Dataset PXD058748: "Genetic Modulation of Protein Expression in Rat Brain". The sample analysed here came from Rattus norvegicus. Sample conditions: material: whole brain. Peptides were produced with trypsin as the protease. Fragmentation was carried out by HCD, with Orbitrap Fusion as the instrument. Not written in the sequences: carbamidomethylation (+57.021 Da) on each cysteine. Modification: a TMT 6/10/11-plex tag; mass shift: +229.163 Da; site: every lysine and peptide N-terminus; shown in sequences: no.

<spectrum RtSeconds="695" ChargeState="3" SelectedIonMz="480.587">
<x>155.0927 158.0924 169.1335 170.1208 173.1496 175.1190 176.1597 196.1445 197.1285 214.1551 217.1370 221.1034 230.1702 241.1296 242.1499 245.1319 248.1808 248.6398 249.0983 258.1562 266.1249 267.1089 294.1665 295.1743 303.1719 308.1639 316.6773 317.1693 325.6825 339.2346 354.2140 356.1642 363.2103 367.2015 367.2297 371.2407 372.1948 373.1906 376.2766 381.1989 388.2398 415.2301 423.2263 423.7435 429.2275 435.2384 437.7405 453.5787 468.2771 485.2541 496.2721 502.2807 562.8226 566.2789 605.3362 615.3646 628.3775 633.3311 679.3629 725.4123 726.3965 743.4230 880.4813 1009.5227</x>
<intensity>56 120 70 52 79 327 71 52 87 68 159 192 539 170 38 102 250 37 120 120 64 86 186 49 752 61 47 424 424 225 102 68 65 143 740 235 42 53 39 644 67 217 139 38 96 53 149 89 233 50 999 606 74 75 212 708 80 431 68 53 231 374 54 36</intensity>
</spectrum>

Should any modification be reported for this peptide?
Yes, modified as follows: oxidation on M8.

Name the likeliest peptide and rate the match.
HEHQLMLM[Oxidation]R (strong, 90%); else HEHQLM[Oxidation]LMR (very weak, 10%)
These differ only in where the modification sits.

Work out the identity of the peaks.
y_1+	175.1190
y_3+	435.2384
y_4+	566.2789
y_5+	679.3629
b_1+	367.2297
b_2+	496.2721
b_2++	248.6398
b_3+	633.3311
b_3++	317.1693
b_4++	381.1989
b_5++	437.7405
y_1-NH3+	158.0924
y_2-CH4SO+	258.1562
y_3-CH4SO+	371.2407
y_4-CH4SO+	502.2807
y_5-CH4SO+	615.3646
y_6-CH4SO+	743.4230
y_7-CH4SO+	880.4813
y_8-CH4SO+	1009.5227
b_3-H2O++	308.1639
b_4-H2O++	372.1948
b_5-NH3++	429.2275
a_1+	339.2346
a_2+	468.2771
a_3+	605.3362
QL-CO internal	214.1551
LM-CO internal	217.1370
QL internal	242.1499
LM internal	245.1319
EH-H2O internal	249.0983
HQ internal	266.1249
EH internal	267.1089
QLM internal	373.1906
cleaved tag	230.1702

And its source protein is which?
Paraspeckle component 1 (Pspc1, Q4KLH4), residues 312 to 320.

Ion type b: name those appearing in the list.
b1, b2, b3, b4 and b5.

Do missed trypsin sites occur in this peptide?
None present.